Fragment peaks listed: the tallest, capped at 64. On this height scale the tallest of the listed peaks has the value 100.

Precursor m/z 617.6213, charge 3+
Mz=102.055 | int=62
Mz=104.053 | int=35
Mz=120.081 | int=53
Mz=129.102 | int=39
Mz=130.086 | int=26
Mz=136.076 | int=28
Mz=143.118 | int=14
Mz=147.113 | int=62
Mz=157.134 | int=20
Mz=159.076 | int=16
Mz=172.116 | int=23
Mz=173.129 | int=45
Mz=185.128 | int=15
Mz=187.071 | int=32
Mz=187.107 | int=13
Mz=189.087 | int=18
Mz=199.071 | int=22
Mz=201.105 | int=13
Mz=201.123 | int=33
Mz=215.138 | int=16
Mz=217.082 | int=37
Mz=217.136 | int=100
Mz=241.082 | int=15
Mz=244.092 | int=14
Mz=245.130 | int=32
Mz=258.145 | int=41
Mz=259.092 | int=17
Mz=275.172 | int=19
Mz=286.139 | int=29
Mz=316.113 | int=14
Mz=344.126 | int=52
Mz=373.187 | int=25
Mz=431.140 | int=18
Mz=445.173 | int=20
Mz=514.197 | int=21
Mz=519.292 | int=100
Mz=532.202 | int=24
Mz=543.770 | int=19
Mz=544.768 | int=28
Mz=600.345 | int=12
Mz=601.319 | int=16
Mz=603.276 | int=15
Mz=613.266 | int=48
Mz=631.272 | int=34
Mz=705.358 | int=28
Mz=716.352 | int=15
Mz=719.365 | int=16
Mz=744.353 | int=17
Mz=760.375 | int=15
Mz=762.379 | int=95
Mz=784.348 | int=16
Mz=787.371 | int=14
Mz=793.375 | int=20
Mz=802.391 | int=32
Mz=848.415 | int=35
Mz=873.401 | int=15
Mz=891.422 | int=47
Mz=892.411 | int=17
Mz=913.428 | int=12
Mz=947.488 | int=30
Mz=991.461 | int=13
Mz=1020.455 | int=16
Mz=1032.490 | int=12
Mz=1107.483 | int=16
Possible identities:
1. PMDTSVLSEEGGEPFQK, almost certain
PTMs: none
Molecular formula: C79H123N19O30S
Calculated mass: 1849.8404 Da
Bond coverage: 12 of 16
From protein: TP53-binding protein 1 (TP53BP1, Q12888)
Protein positions: 391-407
Neutral mass: 1849.842 Da
Residues the ladder does not order: P1-D3, G12-E13, P14-F15
Fragment assignments: 102.055 -> immonium E, 104.053 -> immonium M, 120.081 -> immonium F, 129.102 -> y1-18, 130.086 -> y1-17, 147.113 -> y1, 159.076 -> int. EG-28, 173.129 -> int. LS-28, 187.071 -> int. EG, 187.107 -> int. SV, 189.087 -> int. TS, 199.071 -> int. DT-18, 201.105 -> a2, 201.123 -> int. LS, 217.082 -> int. DT, 241.082 -> int. EE-18, 244.092 -> int. EGG, 245.130 -> int. PF, 258.145 -> y2-17, 259.092 -> int. EE, 275.172 -> y2, 316.113 -> int. EEG, 344.126 -> b3, 373.187 -> y7-17^2, 445.173 -> b4, 514.197 -> b5-18, 519.292 -> y4, 532.202 -> b5, 603.276 -> a6, 613.266 -> b6-18, 631.272 -> b6, 705.358 -> y6, 744.353 -> b7, 762.379 -> y7, 873.401 -> y8-18, 891.422 -> y8, 1020.455 -> y9, 1107.483 -> y10

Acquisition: This one is from Homo sapiens. Conditions of this sample: material: colorectal tissue, microdissected cells (FFPE); clinical group: cancer. The protein sample was treated with trypsin for digestion. The experiment used HCD for fragmentation.